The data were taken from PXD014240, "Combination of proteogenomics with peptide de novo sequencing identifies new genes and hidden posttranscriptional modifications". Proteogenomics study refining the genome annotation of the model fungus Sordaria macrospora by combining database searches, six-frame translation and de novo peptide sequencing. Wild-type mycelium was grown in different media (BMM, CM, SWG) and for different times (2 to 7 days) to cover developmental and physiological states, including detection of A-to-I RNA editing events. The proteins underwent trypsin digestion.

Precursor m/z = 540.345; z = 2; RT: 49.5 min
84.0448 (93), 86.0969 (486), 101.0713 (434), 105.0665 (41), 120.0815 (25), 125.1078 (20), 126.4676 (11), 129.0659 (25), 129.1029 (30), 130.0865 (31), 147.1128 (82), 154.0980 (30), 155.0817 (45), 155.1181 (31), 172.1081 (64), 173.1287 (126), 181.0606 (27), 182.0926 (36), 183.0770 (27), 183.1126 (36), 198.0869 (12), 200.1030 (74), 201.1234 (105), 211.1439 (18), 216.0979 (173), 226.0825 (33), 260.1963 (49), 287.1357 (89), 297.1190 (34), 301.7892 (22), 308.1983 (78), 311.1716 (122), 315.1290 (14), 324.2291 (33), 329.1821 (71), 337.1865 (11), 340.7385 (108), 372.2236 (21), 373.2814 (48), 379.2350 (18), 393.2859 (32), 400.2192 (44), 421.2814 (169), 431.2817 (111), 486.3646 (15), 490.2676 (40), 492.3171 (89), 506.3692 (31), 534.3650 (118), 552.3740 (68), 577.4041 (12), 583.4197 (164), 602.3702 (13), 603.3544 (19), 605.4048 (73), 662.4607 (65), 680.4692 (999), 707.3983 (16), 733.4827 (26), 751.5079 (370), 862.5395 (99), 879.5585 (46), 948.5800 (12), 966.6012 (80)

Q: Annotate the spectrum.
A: 147.1128 y1; 260.1963 y2; 373.2814 y3; 486.3646 y4; 583.4197 y5; 680.4692 y6; 340.7385 y6²⁺; 751.5079 y7; 879.5585 y8; 966.6012 y9; 201.1234 b2; 329.1821 b3; 400.2192 b4; 129.1029 y1-H2O; 130.0865 y1-NH3; 862.5395 y8-NH3; 948.5800 y9-H2O; 183.1126 b2-H2O; 311.1716 b3-H2O; 173.1287 a2; 372.2236 a4; 172.1081 int(QA-CO); 198.0869 int(SQ-H2O); 200.1030 int(QA); 211.1439 int(PL); 216.0979 int(SQ); 287.1357 int(SQA); 308.1983 int(PPL); 324.2291 int(PLL); 379.2350 int(APPL); 421.2814 int(PPLL); 534.3650 int(PPLLI); 84.0448 Imm-Q-NH3; 86.0969 Imm-L/I; 101.0713 Imm-Q

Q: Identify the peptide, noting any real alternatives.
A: LSQAPPLLIK
Estimated probability: 99%

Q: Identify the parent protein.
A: Deoxyuridine 5'-triphosphate nucleotidohydrolase (SMACR_04883, A0A8S8ZXY1), residues 80 to 89.

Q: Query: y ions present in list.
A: y1, y2, y3, y4, y5, y6, y7, y8 and y9.

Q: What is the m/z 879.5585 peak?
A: The signal at m/z 879.5585 corresponds to y8, namely the last 8 residues (QAPPLLIK), charge 1+.

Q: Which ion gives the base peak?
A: m/z 680.4692, ion y6, the last 6 residues (PPLLIK), charge 1+.